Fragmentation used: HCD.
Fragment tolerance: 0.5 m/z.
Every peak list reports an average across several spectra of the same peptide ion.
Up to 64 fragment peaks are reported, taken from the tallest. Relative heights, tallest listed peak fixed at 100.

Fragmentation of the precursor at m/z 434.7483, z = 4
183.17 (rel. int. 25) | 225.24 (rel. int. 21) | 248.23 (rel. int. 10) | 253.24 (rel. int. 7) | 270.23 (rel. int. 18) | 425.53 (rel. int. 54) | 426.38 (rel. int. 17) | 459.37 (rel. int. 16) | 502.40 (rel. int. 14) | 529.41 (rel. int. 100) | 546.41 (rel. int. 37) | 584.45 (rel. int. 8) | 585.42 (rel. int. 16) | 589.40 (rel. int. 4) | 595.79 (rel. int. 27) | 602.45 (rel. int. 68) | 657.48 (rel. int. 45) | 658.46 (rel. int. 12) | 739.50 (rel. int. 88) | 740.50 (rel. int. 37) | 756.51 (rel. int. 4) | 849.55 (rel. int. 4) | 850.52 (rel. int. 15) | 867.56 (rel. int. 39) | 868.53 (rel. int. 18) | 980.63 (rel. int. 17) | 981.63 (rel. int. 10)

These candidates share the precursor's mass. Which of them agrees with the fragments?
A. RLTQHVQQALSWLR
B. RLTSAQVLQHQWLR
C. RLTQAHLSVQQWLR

The peptide is RLTSAQVLQHQWLR (B). The matched b and y ions number 1 for A, 8 for B and 2 for C.

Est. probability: 99%
Peak labels:
mz,ion
253.24,b(2)-17
270.23,b(2)
529.41,b(5)
584.45,y(4)-18
585.42,y(4)-17
602.45,y(4)
657.48,b(6)
658.46,b(6) 13C
739.50,y(5)
740.50,y(5) 13C
756.51,b(7)
849.55,y(6)-18
850.52,y(6)-17
867.56,y(6)
868.53,y(6) 13C
980.63,y(7)
981.63,y(7) 13C